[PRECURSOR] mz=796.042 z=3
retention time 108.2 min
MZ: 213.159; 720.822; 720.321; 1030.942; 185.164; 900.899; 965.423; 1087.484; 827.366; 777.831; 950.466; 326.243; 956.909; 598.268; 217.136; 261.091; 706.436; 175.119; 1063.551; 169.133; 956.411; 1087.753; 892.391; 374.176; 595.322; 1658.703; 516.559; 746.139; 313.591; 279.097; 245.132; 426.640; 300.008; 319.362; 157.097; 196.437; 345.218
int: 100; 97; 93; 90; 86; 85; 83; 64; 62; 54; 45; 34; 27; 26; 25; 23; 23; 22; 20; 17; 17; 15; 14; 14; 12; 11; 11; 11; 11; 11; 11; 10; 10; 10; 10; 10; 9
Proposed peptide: VLLMEFVDGGQVNDRDYMER, 0.90
Formula: C102H160N28O34S2
Theoretical neutral mass: 2385.1093 Da
Matched intensity: 82%
Backbone bonds with an ion: 9 of 19
From protein: AarF domain-containing protein kinase 1 (ADCK1, Q86TW2)
Protein's organism: Homo sapiens
Neutral mass: 2385.104 Da
Matched peaks:
- 175.119: y1
- 185.164: a2
- 213.159: b2
- 217.136: int. LM-28
- 245.132: int. LM
- 261.091: int. ME
- 279.097: int. DY
- 326.243: b3
- 374.176: int. LME
- 598.268: y4
- 720.321: y12^2
- 720.822: y12^2+i
- 777.831: y13^2
- 827.366: y14^2
- 892.391: y15-17^2
- 900.899: y15^2
- 956.411: y16-18^2
- 956.909: y16-17^2
- 965.423: y16^2
- 1030.942: y17^2
- 1087.484: y18^2

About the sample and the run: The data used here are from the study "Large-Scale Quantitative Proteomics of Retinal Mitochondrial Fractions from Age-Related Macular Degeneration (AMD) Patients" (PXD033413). The sample under study is from Homo sapiens. Conditions of this sample: material: retinal pigment epithelium, organelle-enriched fraction; clinical group: early AMD (Minnesota Grading System stage 2). Digestion enzyme: trypsin. Mass spectrometer: Orbitrap Fusion Lumos.